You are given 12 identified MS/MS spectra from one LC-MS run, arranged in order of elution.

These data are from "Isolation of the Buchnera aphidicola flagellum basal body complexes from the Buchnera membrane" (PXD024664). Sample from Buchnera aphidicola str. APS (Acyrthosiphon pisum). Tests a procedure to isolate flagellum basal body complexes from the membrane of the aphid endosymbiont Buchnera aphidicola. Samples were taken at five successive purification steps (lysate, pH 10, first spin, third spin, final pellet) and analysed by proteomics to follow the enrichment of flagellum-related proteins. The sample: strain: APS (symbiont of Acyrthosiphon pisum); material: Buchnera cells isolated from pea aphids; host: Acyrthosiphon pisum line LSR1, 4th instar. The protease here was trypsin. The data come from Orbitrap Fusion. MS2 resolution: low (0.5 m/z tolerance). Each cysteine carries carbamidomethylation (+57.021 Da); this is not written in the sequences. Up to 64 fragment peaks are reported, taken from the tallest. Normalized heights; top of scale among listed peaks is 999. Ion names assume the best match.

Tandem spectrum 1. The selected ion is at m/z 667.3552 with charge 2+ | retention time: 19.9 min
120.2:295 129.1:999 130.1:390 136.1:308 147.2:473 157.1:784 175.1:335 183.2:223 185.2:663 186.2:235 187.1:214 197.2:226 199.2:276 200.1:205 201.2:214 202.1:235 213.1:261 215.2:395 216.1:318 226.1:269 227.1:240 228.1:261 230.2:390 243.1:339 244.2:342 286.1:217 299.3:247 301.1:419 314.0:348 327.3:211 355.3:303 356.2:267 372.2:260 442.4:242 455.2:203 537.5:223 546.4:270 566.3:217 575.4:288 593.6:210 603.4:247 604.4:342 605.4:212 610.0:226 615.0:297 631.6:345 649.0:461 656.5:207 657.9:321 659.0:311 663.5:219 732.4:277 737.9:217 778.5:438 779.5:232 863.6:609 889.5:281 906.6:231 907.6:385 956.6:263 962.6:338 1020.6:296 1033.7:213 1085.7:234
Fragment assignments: {"y1 +K": 147.2, "y5": 663.5, "y6 +D": 778.5, "y7 +E": 907.6, "y8 +I": 1020.6, "y9^2 +E": 575.4, "b2 +AL": 185.2, "b3 +E": 314.0, "y1-H2O": 129.1, "y7-H2O": 889.5, "a2": 157.1, "a3": 286.1, "y6 M+1": 779.5}
What it could be:
- ALEIEDM[Oxidation]QLKK	99%

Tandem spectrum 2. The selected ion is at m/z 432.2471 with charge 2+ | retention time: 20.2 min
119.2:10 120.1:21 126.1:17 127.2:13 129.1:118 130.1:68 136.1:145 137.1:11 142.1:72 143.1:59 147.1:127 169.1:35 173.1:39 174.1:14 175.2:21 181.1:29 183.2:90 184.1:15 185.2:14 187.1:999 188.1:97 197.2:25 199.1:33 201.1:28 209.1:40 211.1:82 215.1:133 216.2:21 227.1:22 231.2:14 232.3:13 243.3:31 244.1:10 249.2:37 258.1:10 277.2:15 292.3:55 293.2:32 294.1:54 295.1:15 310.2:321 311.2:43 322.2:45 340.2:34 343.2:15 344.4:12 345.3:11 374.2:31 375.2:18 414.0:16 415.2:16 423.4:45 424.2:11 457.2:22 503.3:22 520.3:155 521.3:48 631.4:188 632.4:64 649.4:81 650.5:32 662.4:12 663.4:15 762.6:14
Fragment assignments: {"y1 +K": 147.1, "y2 +Y": 310.2, "y4 +PI": 520.3, "y5 +E": 649.4, "b2 +TI": 215.1, "y1-H2O": 129.1, "y2-H2O": 292.3, "y4-NH3": 503.3, "y5-H2O": 631.4, "b2-H2O": 197.2, "a2": 187.1, "Imm-Y": 136.1, "y4 M+1": 521.3, "y5 M+1": 650.5}
What it could be:
- TIEPIYK	99%

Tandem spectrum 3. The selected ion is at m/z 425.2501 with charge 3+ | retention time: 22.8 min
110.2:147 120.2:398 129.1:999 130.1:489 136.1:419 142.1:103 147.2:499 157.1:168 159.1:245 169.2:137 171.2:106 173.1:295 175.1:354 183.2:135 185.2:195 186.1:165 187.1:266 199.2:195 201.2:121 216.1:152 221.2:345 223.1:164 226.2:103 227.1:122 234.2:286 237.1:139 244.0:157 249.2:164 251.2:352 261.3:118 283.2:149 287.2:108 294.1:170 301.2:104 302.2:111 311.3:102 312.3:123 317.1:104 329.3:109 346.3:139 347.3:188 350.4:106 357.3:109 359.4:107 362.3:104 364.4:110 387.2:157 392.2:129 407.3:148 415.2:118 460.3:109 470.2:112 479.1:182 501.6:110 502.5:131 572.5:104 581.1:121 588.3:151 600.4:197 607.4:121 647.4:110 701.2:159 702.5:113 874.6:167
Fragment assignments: {"y1 +K": 147.2, "y2 +S": 234.2, "y3 +L": 347.3, "y4 +I": 460.3, "y5^2 +I": 287.2, "y8 +DAD": 874.6, "y11^2 +TGK": 581.1, "y1-H2O": 129.1}
What it could be:
- ITGKDADIILSK	99%

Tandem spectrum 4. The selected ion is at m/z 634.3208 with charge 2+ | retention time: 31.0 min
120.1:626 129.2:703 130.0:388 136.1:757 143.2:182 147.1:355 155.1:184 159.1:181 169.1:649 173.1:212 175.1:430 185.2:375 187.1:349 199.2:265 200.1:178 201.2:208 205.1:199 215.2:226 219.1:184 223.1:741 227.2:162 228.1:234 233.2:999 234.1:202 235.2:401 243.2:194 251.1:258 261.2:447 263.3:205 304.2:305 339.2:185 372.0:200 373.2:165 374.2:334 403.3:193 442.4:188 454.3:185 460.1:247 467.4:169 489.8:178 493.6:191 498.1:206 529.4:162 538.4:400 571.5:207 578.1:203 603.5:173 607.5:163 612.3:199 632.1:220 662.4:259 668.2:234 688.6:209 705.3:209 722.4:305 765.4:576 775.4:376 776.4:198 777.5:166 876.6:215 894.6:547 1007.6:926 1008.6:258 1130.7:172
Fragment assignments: {"y1 +R": 175.1, "y2 +E": 304.2, "y3 +Y": 467.4, "y4 +A": 538.4, "y6 +NL": 765.4, "y7 +E": 894.6, "y8 +L": 1007.6, "b2 +M[Oxidation]I": 261.2, "b3 +L": 374.2, "b2-H2O": 243.2, "a1": 120.1, "a2": 233.2, "Imm-Y": 136.1, "y8 M+1": 1008.6}
What it could be:
- M[Oxidation]ILENLAYER	99%

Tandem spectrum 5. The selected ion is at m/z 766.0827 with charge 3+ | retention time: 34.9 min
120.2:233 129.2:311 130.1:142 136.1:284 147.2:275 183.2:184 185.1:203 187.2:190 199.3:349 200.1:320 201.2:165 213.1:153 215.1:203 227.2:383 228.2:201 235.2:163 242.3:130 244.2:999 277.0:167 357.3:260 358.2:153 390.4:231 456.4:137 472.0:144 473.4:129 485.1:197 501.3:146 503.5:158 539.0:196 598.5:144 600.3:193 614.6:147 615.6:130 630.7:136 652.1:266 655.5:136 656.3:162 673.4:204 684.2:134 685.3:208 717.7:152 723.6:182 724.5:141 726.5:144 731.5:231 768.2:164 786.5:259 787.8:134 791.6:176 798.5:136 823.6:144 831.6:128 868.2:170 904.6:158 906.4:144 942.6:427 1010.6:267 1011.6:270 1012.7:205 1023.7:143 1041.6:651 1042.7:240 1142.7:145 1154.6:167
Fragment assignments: {"y1 +K": 147.2, "y2 +P": 244.2, "y3 +I": 357.3, "y10": 1142.7, "b2 +KL": 242.3, "b4 +TI": 456.4, "b8": 942.6, "b8^2": 472.0, "b9 +V": 1041.6, "b10 +I": 1154.6, "y1-H2O": 129.2, "y2-NH3": 227.2, "b9 M+1": 1042.7}
What it could be:
- KLTIQDNEVIGNNCNIIIPK	90%

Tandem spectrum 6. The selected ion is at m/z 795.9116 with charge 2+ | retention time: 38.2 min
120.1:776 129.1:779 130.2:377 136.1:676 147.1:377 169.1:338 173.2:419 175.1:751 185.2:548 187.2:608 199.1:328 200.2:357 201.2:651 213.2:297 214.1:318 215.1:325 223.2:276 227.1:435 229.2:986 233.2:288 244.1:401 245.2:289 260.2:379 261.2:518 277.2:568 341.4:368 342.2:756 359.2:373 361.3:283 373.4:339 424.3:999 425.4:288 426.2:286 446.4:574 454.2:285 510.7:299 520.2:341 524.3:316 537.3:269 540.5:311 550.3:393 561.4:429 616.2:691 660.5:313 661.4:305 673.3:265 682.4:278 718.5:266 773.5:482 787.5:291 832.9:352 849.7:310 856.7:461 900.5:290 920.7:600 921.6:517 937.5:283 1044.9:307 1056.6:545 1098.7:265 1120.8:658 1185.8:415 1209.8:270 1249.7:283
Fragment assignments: {"y1 +R": 175.1, "y3 +AI": 359.2, "y4 +S": 446.4, "y5 +D": 561.4, "y6 +V": 660.5, "y7 +I": 773.5, "y8 +M[Oxidation]": 920.7, "y10 +SI": 1120.8, "y11 +E": 1249.7, "y12^2 +L": 682.4, "b2 +NN": 229.2, "b3 +L": 342.2, "y3-H2O": 341.4, "b4-NH3": 454.2, "a2": 201.2}
What it could be:
- NNLESIM[Oxidation]IVDSAIR	99%

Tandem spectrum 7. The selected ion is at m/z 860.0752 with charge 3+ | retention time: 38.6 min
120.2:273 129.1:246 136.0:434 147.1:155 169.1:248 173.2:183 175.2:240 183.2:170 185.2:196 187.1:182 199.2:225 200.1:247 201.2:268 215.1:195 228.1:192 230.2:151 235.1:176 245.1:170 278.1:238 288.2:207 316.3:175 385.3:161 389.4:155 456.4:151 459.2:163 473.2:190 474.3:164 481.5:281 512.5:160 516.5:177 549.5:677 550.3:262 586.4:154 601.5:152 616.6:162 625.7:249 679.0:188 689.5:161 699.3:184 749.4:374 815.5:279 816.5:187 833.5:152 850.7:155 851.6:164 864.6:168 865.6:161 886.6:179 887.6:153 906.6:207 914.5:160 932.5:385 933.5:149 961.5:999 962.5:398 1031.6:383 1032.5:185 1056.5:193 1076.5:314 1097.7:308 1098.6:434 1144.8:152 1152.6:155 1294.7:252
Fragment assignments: {"y1 +R": 175.2, "y2 +L": 288.2, "y3 +T": 389.4, "y6 +MND": 749.4, "y8 +PD": 961.5, "y8^2": 481.5, "y9 +D": 1076.5, "y12^2 +TSL": 689.5, "b2 +SF": 235.1, "b8": 833.5, "b9 +V": 932.5, "b10 +V": 1031.6, "b10^2": 516.5, "b11 +I": 1144.8, "b12^2 +G": 601.5, "b9-H2O": 914.5, "b18-H2O^2": 906.6, "y7 or y16-H2O^2": 864.6, "Imm-F": 120.2, "b9 M+1": 933.5, "y8 M+1": 962.5, "b10 M+1": 1032.5}
What it could be:
- SFSSDHATVVIGTSLDPDMNDTLR	99%

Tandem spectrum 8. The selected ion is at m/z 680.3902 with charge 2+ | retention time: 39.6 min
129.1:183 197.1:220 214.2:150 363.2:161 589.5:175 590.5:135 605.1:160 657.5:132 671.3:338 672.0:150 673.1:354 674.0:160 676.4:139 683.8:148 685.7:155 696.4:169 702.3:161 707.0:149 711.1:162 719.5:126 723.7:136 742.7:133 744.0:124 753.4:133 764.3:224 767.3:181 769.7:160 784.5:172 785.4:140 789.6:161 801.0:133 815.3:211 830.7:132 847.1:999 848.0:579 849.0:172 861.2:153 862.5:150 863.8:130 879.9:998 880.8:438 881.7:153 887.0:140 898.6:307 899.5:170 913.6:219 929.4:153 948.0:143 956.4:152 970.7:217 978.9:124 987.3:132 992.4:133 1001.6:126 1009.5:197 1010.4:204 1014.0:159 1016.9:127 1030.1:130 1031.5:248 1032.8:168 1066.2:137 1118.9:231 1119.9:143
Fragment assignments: {"y3 +SEK": 363.2, "y5 +LL": 589.5, "y6 +I": 702.3, "y7 +L": 815.3, "y9 +SE": 1031.5, "y1-H2O": 129.1, "b7-H2O": 753.4, "a2": 214.2, "parent-H2O^2": 671.3}
What it could be:
- QLSSELILLSEK	90%

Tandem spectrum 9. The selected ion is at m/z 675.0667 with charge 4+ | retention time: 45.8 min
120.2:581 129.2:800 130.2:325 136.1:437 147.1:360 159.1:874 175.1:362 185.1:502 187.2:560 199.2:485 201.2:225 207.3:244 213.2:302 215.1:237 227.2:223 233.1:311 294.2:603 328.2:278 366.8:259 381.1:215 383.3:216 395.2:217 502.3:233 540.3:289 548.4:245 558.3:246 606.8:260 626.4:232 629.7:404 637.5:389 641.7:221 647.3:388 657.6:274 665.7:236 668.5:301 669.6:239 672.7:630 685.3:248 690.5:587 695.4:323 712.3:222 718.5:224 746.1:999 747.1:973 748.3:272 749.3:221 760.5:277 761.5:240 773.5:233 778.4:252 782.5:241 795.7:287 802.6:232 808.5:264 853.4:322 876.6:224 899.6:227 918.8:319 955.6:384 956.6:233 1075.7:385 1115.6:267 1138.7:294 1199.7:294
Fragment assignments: {"y1 +K": 147.1, "y2 +F": 294.2, "y4 +MD": 540.3, "y5^2 +D": 328.2, "y6 +G": 712.3, "b2 +EG": 187.2, "b7": 778.4, "y1-H2O": 129.2, "y7-NH3": 808.5, "b5-H2O": 548.4, "b6-H2O": 647.3, "b7-H2O": 760.5, "a2": 159.1, "y13^2 or b14^2": 746.1, "Imm-F": 120.2}
What it could be:
- EGNQHVLLSDILGDEDHLGDMDFK	90%

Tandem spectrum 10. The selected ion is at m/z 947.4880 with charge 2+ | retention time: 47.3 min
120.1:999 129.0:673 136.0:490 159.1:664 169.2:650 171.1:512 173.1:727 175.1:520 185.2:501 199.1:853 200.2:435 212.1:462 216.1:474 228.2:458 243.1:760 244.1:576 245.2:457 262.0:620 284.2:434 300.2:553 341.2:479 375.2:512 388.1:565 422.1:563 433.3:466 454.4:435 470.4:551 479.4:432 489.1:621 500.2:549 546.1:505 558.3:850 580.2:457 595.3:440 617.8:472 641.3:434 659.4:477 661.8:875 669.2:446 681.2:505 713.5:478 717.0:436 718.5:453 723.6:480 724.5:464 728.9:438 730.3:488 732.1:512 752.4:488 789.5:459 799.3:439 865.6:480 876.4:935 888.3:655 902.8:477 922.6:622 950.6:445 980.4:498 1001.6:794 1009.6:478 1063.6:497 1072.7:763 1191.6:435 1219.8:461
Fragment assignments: {"y1 +R": 175.1, "y5": 558.3, "y9": 1001.6, "b2 +IE": 243.1, "b3 +G": 300.2, "y3-H2O": 341.2, "Imm-F": 120.1}
What it could be:
- IEGVEFFAINTDAQALR	99%

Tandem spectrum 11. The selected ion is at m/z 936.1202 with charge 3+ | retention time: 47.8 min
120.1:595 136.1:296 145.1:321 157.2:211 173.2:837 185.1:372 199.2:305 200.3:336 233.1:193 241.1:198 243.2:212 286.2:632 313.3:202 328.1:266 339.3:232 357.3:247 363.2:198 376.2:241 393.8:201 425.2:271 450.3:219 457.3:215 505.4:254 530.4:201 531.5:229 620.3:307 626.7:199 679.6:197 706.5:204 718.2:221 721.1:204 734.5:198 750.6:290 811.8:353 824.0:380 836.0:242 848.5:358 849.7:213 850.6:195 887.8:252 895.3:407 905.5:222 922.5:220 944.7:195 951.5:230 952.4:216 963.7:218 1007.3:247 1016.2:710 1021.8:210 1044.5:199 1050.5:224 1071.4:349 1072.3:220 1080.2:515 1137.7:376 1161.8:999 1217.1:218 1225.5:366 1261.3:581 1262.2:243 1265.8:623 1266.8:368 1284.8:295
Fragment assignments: {"y4": 505.4, "y5 +D": 620.3, "y7 +LD": 848.5, "y8 +D": 963.7, "y9 +S": 1050.5, "y10 +S": 1137.7, "y11 +F": 1284.8, "y13^2 +SQ": 750.6, "y14^2 +F": 824.0, "y16^2 +AA": 895.3, "y17^2 +L": 951.5, "y18^2 +E": 1016.2, "y19^2 +Q": 1080.2, "y20^2 +Y": 1161.8, "y21^2 +Q": 1225.5, "y22^2 +A": 1261.3, "b2 +TA": 173.2, "b3 +L": 286.2, "b4 +A": 357.3, "b8": 905.5, "b17^2": 922.5, "b4-H2O": 339.3, "a2": 145.1, "Imm-F": 120.1, "Imm-Y": 136.1, "y7 M+1": 849.7}
What it could be:
- TALAQYQELAAFSQFSSDLDDTTRK	99%

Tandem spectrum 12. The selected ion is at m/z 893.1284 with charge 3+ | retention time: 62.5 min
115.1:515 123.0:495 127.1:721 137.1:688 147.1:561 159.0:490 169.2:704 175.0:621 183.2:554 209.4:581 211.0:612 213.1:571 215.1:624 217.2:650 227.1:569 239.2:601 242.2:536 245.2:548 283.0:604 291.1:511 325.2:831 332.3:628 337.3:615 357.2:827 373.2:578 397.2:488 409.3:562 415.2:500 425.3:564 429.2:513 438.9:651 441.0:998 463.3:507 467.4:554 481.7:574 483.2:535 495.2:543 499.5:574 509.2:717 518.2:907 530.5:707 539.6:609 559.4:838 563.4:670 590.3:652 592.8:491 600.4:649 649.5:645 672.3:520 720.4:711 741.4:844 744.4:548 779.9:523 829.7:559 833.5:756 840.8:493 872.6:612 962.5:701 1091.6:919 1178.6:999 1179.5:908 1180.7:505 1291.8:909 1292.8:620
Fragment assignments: {"y1 +K": 147.1, "y4 +ELE": 518.2, "y5 +M": 649.5, "y6 +A": 720.4, "y7 +L": 833.5, "y8 +E": 962.5, "y9 +E": 1091.6, "y10 +S": 1178.6, "y11 +I": 1291.8, "b5": 559.4, "b6 +I": 672.3, "b8 +SI": 872.6, "y10 M+1": 1179.5, "y11 M+1": 1292.8}
What it could be:
- AMLQDISILTGGSVISEELAMELEK	99%